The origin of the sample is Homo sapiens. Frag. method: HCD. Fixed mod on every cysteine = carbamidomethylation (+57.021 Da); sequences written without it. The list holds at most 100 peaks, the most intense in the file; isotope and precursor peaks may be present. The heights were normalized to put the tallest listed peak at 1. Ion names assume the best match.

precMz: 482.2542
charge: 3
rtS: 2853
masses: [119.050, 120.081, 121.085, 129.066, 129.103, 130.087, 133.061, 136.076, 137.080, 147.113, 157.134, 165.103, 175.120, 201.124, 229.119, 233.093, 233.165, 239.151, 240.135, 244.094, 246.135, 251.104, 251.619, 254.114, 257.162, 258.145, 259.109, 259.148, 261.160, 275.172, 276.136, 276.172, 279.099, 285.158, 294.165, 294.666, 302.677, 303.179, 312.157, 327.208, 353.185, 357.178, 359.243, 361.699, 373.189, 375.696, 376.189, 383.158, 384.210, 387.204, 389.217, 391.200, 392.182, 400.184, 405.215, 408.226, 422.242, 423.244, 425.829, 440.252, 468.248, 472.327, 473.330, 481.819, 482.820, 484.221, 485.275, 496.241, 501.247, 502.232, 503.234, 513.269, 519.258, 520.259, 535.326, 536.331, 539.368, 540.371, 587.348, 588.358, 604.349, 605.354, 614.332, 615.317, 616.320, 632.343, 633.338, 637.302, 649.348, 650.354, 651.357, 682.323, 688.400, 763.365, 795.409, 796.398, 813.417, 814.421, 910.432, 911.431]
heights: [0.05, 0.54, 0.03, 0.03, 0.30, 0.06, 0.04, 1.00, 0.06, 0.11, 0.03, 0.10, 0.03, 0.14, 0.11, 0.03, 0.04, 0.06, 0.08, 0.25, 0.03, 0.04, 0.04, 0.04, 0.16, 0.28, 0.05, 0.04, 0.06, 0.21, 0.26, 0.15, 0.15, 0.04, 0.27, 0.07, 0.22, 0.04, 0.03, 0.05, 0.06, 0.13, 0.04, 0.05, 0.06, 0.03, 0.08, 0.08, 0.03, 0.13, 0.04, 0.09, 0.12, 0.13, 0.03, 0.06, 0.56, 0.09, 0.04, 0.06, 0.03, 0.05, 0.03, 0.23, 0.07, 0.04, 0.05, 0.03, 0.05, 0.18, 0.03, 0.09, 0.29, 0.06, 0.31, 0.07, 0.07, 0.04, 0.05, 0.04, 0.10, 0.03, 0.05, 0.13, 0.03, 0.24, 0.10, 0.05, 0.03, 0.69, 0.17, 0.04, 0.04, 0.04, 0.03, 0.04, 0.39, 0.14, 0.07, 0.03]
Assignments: y1 = 147.113, y2 = 275.172, y3 = 422.242, y4 = 535.326, y5 = 650.354, y6 = 813.417, y10++ = 649.348, b2 = 276.172, b3 = 391.200, b4 = 519.258, b5 = 632.343, b6 = 795.409, b7 = 910.432, y1-H2O = 129.103, y1-NH3 = 130.087, y2-H2O = 257.162, y2-NH3 = 258.145, y3-NH3 = 405.215, y6-NH3 = 796.398, b3-H2O = 373.189, b4-H2O = 501.247, b4-NH3 = 502.232, b4-NH3++ = 251.619, b5-H2O = 614.332, b5-NH3 = 615.317, a5 = 604.349, DI-CO internal = 201.124, DI internal = 229.119, IF-CO internal = 233.165, DQ internal = 244.094, YD-CO internal = 251.104, IF internal = 261.160, FQ internal = 276.136, YD internal = 279.099, DQI internal = 357.178, DIF internal = 376.189, IFQ internal = 389.217, IYD internal = 392.182, KDQI internal = 485.275, Imm-F = 120.081, Imm-Y = 136.076, Imm-F M+1 = 121.085, Imm-Y M+1 = 137.080, y2-NH3 M+1 = 259.148, y3 M+1 = 423.244, b4-NH3 M+1 = 503.234, b4 M+1 = 520.259, y4 M+1 = 536.331, a5 M+1 = 605.354, b5-NH3 M+1 = 616.320, y5 M+1 = 651.357, y6 M+1 = 814.421, b7 M+1 = 911.431
Possible peptides:
- FKDQIYDIFQK 0.99
Error: +0.7 ppm | Cleavages seen: 10 of 10 | Protein's organism: Homo sapiens | Order taken from the database: none